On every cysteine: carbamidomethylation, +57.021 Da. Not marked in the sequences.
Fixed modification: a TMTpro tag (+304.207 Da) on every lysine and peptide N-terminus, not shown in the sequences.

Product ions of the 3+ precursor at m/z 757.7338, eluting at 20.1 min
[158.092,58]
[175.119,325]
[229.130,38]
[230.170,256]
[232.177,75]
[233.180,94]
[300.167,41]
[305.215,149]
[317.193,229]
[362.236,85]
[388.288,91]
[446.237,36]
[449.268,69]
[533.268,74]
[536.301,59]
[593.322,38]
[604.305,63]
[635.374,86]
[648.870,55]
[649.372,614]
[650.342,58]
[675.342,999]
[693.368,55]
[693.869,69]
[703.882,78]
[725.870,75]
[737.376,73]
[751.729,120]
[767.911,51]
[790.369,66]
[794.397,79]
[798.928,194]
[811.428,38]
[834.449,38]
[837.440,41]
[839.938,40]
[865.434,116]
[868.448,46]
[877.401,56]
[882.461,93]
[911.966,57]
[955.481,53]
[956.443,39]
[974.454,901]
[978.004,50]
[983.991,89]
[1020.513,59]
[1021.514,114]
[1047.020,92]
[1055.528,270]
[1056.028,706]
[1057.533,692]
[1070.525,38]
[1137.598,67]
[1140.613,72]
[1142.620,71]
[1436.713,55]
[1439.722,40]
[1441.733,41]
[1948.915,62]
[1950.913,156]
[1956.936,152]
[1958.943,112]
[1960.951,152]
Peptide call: GSSGGSGAKPSDAASEAAR [confident]
Modified residues: only the fixed ones; Monoisotopic mass: 2270.1748 Da; Precursor mass error: +2.1 ppm; Intensity explained: 56%; Cleavages seen: 17 of 18; Protein's organism: Homo sapiens; Measured neutral mass: 2270.180 Da
Peak assignments: 158.092 (y1-17) | 175.119 (y1) | 229.130 (y2-17) | 300.167 (y3-17) | 305.215 (intact tag) | 317.193 (y3) | 362.236 (b1) | 446.237 (y4) | 449.268 (b2) | 533.268 (y5) | 536.301 (b3) | 593.322 (b4) | 604.305 (y6) | 649.372 (b9^2) | 650.342 (b5) | 675.342 (y7) | 703.882 (y11^2) | 737.376 (b6) | 751.729 (prec-18^3) | 767.911 (y13^2) | 790.369 (y8) | 794.397 (b7) | 798.928 (b12^2) | 811.428 (y14^2) | 834.449 (b13^2) | 837.440 (a8) | 839.938 (y15^2) | 865.434 (b8) | 868.448 (y16^2) | 877.401 (y9) | 911.966 (y17^2) | 955.481 (y18^2) | 956.443 (y10-18) | 974.454 (y10) | 978.004 (b16^2)

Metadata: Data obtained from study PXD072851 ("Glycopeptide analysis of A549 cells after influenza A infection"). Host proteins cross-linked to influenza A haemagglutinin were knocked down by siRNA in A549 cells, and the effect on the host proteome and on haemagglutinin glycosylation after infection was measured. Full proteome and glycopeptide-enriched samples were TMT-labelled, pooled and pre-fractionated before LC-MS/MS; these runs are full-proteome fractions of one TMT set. The sample: organism: Homo sapiens; influenza A virus; strain: A549; material: cells; fraction: F13. The proteins were cleaved with trypsin. Method used for fragmentation: HCD.